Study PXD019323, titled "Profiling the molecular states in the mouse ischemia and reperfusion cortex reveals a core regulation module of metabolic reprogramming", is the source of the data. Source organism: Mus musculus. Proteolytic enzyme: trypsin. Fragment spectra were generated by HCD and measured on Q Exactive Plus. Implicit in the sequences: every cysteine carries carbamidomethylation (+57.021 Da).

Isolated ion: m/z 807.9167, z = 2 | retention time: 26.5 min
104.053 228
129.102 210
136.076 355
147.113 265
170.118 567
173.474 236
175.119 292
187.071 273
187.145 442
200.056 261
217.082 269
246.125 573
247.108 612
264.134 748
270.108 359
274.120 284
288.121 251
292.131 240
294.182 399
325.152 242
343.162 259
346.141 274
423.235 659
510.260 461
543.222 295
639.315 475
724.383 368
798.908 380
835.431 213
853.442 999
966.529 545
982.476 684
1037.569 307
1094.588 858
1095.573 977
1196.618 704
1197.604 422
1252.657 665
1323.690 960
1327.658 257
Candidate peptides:
* QYAGTGALK[+86.0368]TDFTR | probable, 90%
PTMs: hydroxyisobutyrylation on K9 | Molecular formula: C71H111N19O24 | Error: +8.6 ppm | Intensity explained: 48%
Matched peaks: 136.076 is Y immonium; 175.119 is y1; 217.082 is int(TD); 264.134 is a2; 274.120 is b2-H2O; 292.131 is b2; 346.141 is b3-NH3; 423.235 is y3; 639.315 is y5; 798.908 is prec-H2O^2+; 835.431 is y6-H2O; 853.442 is y6; 966.529 is y7; 1037.569 is y8; 1094.588 is y9; 1252.657 is y11; 1323.690 is y12